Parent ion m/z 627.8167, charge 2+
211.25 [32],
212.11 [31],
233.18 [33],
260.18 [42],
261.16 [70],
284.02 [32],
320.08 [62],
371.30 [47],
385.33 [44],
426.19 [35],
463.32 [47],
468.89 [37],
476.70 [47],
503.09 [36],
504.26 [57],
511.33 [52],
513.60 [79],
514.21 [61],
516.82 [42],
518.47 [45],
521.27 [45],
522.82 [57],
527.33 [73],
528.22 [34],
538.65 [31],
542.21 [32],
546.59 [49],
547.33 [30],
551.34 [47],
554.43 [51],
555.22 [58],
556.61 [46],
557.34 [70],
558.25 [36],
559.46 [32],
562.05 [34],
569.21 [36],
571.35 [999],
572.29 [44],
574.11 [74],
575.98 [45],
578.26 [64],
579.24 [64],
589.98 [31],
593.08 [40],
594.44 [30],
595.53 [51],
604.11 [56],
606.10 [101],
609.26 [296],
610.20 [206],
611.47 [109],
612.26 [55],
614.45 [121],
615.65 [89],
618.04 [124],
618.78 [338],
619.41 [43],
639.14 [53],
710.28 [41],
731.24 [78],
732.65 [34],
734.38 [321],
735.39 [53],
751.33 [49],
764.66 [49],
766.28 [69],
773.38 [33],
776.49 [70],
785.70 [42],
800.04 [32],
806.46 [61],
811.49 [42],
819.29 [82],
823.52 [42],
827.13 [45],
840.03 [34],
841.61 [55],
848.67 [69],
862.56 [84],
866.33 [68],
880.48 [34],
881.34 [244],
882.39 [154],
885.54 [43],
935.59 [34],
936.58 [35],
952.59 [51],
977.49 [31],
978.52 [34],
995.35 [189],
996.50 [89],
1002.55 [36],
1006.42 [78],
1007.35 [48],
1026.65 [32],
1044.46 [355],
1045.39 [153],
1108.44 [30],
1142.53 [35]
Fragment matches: y2 = 260.18; y4 = 504.26; b4 = 521.27; y9^2 = 571.35; precursor-18^2 = 618.78; y6 = 734.38; y6 M+1 = 735.39; b6 = 751.33; b7 = 866.33; y7 = 881.34; y7 M+1 = 882.39; b8 = 995.35; b8 M+1 = 996.50; y8 = 1044.46; y8 M+1 = 1045.39; b9 = 1108.44
Best match: LPYFTEDEIK (very strong, 99%)
Mods: none; Monoisotopic mass: 1253.6180 Da; Precursor mass error: +0.7 ppm; Bond coverage: 8 of 9; Protein: Beta-glucosidase (KP509_11G082200, A0A8T2TRM4); Position in protein: 312-321; Measured neutral mass: 1253.619 Da; Order not fixed by the main ion series: T5-E6

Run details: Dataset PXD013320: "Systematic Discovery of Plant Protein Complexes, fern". The sample under study is from Ceratopteris richardii. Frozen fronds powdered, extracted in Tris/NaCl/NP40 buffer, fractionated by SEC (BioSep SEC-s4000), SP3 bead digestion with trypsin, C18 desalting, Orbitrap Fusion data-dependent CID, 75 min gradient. Sample details: run type: fraction series; material: frond extract; extract: native extract, size exclusion chromatography. Cleaved with trypsin. MS used: Orbitrap Fusion. MS2 resolution: low (0.5 m/z tolerance).